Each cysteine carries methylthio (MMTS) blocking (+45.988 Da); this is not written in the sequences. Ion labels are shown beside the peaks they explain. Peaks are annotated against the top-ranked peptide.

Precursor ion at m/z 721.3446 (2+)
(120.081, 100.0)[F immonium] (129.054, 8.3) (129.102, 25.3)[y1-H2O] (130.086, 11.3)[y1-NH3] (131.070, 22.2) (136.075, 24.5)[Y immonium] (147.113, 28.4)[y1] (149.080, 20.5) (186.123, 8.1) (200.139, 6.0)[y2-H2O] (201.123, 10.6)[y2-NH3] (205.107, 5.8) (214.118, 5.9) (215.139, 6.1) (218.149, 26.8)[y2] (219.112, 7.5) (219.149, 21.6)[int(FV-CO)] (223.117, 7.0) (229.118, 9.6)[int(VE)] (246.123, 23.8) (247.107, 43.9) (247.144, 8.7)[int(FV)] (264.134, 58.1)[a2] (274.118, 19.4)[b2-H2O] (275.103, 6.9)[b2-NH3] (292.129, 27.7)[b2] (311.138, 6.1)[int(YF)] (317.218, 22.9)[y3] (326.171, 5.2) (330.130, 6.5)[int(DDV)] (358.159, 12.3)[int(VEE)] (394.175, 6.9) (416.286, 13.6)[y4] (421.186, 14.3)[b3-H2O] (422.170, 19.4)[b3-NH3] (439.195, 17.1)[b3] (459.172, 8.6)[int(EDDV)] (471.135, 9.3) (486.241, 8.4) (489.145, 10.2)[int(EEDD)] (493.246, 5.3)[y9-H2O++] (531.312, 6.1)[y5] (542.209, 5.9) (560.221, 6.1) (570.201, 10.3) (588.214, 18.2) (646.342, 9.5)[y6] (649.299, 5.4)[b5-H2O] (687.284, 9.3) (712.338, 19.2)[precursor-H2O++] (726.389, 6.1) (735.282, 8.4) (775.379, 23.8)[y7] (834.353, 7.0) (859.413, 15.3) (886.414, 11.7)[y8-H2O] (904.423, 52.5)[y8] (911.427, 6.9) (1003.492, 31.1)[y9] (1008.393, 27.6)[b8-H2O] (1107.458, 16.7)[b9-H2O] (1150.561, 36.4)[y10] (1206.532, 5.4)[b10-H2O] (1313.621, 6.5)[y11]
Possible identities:
1. QYFVEEDDVVAK, 99%
Modified residues: none; Mass error: -1.8 ppm; Share of listed intensity explained: 73%; Species: Marchantia polymorpha; Precursor neutral mass: 1440.675 Da; Residues the ladder does not order: none

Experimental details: Sample origin: Marchantia polymorpha. Proteins were proteolysed with trypsin. Fragment spectra were generated by HCD and measured on Orbitrap Exploris 480.